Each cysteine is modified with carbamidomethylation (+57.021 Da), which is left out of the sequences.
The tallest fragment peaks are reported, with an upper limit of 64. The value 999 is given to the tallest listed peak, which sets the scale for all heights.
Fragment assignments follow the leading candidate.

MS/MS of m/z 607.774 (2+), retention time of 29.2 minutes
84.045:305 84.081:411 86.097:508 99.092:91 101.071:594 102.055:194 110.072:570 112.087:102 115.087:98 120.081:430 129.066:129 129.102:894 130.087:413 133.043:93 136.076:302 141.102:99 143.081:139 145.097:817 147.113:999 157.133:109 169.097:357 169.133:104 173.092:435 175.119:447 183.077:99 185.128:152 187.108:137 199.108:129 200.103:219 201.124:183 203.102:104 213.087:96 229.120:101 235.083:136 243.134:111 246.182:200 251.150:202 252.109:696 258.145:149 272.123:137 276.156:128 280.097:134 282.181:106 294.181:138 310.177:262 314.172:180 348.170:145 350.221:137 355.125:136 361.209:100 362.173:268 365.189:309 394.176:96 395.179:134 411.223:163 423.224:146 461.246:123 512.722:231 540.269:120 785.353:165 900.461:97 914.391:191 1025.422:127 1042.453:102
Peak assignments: {"147.113": "y1", "310.177": "y2", "411.223": "y3", "540.269": "y4", "785.353": "y6", "914.391": "y7", "1042.453": "y8", "173.092": "b2", "129.102": "y1-H2O", "130.087": "y1-NH3", "1025.422": "y8-NH3", "512.722": "y8-H2O++", "145.097": "a2", "84.045": "Imm-E-H2O", "84.081": "Imm-K-NH3", "101.071": "Imm-Q", "102.055": "Imm-E", "136.076": "Imm-Y"}
First choice: TAQENMETYK (prob. 0.99)
Chemical formula: C50H79N13O20S | Share of listed intensity explained: 44% | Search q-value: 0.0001 | Source protein: Alpha-catenin-like protein hmp-1 (hmp-1, P90947) | Residues: 473-482 | Precursor neutral mass: 1213.533 Da

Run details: Organisms in this study: Caenorhabditis elegans and Homo sapiens. Proteins were proteolysed with trypsin. The fragmentation method was HCD, and the measurements were made on Q Exactive HF.